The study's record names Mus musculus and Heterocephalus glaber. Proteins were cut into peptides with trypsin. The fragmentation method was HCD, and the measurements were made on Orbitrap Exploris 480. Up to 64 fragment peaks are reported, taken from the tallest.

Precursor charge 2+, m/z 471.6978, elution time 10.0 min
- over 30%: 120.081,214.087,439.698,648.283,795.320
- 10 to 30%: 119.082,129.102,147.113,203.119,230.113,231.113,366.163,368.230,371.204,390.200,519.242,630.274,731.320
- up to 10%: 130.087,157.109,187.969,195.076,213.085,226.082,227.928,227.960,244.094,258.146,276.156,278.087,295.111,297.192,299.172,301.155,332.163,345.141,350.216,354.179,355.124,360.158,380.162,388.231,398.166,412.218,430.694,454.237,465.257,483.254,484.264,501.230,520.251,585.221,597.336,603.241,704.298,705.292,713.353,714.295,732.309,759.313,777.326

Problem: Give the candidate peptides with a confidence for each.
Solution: FM[+15.9949]EENEK
Confidence: almost certain, 99%

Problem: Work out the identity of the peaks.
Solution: immonium F 120.081, y1-H2O 129.102, y1-NH3 130.087, y1 147.113, EN-H2O internal 226.082, b2-CH4SO 231.113, EN internal 244.094, y2-H2O 258.146, y2 276.156, b2 295.111, b3-CH4SO 360.158, y6-CH4SO++ 366.163, y3 390.200, y6++ 398.166, precursor-CH4SO++ 439.698, y4-H2O 501.230, y4 519.242, b5-CH4SO 603.241, y5-H2O 630.274, y5 648.283, y6-CH4SO 731.320, y6 795.320